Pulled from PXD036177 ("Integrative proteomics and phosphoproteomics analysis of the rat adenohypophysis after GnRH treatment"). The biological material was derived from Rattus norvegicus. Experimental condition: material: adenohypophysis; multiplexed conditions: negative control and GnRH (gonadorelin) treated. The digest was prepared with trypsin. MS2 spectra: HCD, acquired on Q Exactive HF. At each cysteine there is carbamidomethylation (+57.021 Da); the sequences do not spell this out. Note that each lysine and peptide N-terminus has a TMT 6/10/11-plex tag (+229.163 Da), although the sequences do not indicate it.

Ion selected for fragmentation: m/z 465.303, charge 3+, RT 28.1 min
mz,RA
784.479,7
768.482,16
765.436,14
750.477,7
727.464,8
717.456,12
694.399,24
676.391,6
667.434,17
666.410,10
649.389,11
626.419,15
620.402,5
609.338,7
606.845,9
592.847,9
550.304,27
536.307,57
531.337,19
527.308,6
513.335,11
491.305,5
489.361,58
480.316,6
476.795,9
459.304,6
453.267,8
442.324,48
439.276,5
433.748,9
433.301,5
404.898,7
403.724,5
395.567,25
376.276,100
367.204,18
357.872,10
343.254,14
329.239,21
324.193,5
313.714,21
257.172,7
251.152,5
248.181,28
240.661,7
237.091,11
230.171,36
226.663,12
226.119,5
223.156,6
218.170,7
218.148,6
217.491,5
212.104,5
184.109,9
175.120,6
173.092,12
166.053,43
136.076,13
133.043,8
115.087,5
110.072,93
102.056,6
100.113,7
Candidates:
1) VIPQTHIK, probability 0.99
Calculated monoisotopic mass: 1392.8859 Da | Matched intensity: 46% | Backbone bonds with an ion: 6 of 7 | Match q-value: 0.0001 | Taxon: Rattus norvegicus | Neutral mass: 1392.887 Da | Residues the ladder does not order: P3-Q4
Marked peaks: 376.276 is y1; 489.361 is y2; 626.419 is y3; 313.714 is y3++; 727.464 is y4; 476.795 is y6++; 329.239 is b1; 442.324 is b2; 667.434 is b4; 768.482 is b5; 750.477 is b5-H2O; 459.304 is precursor-H2O+++; 223.156 is HI-CO internal; 226.119 is PQ internal; 251.152 is HI internal; 110.072 is imm(H); 230.171 is tag ion